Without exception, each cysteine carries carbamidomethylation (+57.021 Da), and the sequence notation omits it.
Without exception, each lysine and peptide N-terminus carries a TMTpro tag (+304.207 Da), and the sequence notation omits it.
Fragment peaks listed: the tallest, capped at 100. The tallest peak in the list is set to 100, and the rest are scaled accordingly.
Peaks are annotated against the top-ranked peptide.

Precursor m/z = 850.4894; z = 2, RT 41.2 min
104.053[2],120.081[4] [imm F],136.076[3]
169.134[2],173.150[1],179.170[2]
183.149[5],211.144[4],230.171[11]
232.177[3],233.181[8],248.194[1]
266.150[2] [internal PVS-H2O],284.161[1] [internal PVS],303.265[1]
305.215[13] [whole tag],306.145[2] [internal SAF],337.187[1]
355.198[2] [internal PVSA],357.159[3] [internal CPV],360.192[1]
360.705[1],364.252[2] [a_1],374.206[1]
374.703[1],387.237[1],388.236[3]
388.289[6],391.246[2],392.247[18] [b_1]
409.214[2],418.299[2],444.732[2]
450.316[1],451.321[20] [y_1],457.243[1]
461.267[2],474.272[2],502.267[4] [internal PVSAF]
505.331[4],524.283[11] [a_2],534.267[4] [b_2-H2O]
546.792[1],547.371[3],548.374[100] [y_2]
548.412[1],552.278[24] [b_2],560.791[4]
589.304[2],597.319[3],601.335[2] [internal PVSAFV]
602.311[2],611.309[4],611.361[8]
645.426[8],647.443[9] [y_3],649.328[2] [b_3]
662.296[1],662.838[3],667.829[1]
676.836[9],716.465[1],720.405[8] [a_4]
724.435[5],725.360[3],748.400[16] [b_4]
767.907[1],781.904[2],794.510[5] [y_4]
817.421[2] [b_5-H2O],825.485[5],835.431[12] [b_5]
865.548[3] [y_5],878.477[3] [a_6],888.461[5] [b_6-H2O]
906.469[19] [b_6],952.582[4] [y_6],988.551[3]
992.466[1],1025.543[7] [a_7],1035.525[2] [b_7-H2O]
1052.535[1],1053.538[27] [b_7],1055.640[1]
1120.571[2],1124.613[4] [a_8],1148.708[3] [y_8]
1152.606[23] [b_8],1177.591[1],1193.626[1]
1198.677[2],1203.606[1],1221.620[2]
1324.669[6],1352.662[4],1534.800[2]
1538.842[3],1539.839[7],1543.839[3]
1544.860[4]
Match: SCPVSAFVPK
Posterior probability: 0.99
Monoisotopic mass: 1698.9624 Da
Mass error: +1.1 ppm
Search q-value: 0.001
Species: Homo sapiens
Cleavage: one end was not made by the enzyme

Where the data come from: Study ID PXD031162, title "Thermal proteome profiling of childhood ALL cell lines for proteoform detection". Sample species: Homo sapiens. Sample conditions: material: cells; health: childhood B cell precursor acute lymphoblastic leukemia; extract: soluble protein after heat treatment; fraction: 56. For digestion, trypsin was used. Fragment spectra were generated by HCD and measured on Q Exactive HF.